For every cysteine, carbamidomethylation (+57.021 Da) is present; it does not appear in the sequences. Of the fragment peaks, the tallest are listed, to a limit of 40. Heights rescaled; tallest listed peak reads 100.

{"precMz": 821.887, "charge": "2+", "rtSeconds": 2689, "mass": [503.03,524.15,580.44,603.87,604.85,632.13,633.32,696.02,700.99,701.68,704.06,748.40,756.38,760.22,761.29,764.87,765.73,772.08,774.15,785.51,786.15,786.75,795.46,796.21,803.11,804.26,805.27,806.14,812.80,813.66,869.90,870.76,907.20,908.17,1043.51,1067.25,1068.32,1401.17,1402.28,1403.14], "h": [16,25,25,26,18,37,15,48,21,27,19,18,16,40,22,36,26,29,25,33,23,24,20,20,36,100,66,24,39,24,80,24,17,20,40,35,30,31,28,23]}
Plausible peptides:
#1 LQGNYCFQEQLSR (prob. 0.99)
Chemical formula: C70H107N21O23S
Calculated monoisotopic mass: 1641.7569 Da
Backbone bonds with an ion: 6 of 12
Measured neutral mass: 1641.759 Da
Peak annotations: 503.03 [y4], 632.13 [y5], 760.22 [y6], 907.20 [y7], 1067.25 [y8], 1401.17 [y11], 700.99 [y11^2], 756.38 [y12-18^2], 812.80 [precursor-18^2], 633.32 [y5 13C], 761.29 [y6 13C], 1068.32 [y8 13C], 1402.28 [y11 13C]

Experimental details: Peptides were produced with trypsin as the protease. Ion dissociation was performed by CID. Fragment m/z values are accurate only to about 0.5.